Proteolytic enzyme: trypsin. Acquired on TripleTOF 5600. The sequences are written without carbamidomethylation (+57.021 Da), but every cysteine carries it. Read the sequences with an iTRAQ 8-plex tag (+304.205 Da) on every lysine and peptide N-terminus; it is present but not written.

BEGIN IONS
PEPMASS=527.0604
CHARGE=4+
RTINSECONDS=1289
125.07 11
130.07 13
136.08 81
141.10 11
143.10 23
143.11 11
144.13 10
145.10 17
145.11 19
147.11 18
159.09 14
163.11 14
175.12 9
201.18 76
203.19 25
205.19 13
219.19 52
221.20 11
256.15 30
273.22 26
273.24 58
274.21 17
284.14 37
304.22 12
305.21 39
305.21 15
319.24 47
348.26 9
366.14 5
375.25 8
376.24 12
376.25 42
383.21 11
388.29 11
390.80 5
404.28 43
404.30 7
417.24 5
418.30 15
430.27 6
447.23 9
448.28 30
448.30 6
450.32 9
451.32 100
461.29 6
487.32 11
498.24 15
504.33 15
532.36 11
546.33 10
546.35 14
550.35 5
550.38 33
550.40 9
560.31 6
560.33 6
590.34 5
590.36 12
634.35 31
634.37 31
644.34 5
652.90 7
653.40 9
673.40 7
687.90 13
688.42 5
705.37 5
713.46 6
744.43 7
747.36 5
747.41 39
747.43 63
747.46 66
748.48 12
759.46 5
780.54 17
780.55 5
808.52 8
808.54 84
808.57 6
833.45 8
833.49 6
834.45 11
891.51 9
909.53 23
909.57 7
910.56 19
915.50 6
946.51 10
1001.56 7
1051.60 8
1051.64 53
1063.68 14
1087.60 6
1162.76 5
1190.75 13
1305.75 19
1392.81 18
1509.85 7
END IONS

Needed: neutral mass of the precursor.
Take the m/z, subtract 1.00728, multiply what remains by 4, and you get 2104.212 Da.

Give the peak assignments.
451.32 = y1, 550.38 = y2, 713.46 = y3, 915.50 = y5, 376.25 = b1, 808.54 = b2, 546.35 = b4++, 1190.75 = b5, 653.40 = b6++, 1392.81 = b7, 687.90 = b7-H2O++, 348.26 = a1, 780.55 = a2, 1162.76 = a5, 383.21 = int PWV, 498.24 = int PWVD, 136.08 = imm(Y), 159.09 = imm(W), 305.21 = cleaved tag

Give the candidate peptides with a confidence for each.
1) AKPWVDSYVK: 99%

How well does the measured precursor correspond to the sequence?
With a calculated m/z of 527.0685, the error comes to -15.4 ppm.

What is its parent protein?
Dienelactone hydrolase domain-containing protein (Ahy_A01g000854, A0A445ELH9), residues 190 to 199; number of other genes with the same peptide: 1.